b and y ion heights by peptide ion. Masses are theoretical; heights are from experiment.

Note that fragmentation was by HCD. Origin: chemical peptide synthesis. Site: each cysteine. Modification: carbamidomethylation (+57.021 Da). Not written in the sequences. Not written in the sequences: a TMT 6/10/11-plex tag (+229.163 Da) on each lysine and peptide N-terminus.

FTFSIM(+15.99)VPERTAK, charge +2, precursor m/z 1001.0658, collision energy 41
376.276	43	y1
377.239	100	b1
447.313	30	y2
465.782	8	y6(2+)
478.286	78	b2
515.316	7	y7(2+)
548.361	25	y3
625.355	53	b3
704.462	38	y4
712.387	93	b4
825.471	47	b5
833.504	4	y5
930.557	63	y6
972.506	7	b6
1029.625	26	y7
1176.661	3	y8
1376.777	3	y10

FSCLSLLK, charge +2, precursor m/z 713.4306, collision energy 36
376.276	100	y1
377.239	52	b1
464.271	25	b2
489.360	52	y2
602.444	22	y3
624.301	36	b3
689.476	47	y4
737.385	25	b4
802.560	20	y5
824.417	38	b5
937.501	24	b6
962.591	12	y6
1049.623	24	y7

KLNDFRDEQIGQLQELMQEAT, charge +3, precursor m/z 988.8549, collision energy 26
120.066	7	y1
191.103	7	y2
320.145	11	y3
448.204	29	y4
465.295	50	b4(2+)
579.244	14	y5
616.879	7	b6(2+)
674.393	32	b7(2+)
692.328	4	y6
738.914	18	b8(2+)
802.943	25	b9(2+)
821.371	7	y7
859.486	68	b10(2+)
887.996	14	b11(2+)
929.582	14	b4
952.026	54	b12(2+)
1008.568	39	b13(2+)
1062.514	7	y9
1072.597	46	b14(2+)
1137.118	75	b15(2+)
1193.660	100	b16(2+)
1259.180	86	b17(2+)
1323.210	36	b18(2+)
1387.731	11	b19(2+)

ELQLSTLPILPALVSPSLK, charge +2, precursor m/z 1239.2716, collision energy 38
359.213	43	b1
376.276	44	y1
472.297	38	b2
489.360	14	y2
576.392	6	y3
600.355	89	b3
673.445	100	y4
713.440	48	b4
760.477	67	y5
800.472	52	b5
859.545	18	y6
901.519	61	b6
972.629	11	y7
1014.603	55	b7
1043.666	4	y8
1111.656	6	b8
1140.719	49	y9
1224.740	14	b9
1253.803	9	y10
1337.824	9	b10
1366.887	1	y11
1463.940	18	y12
1577.024	2	y13
1678.072	1	y14
1765.104	1	y15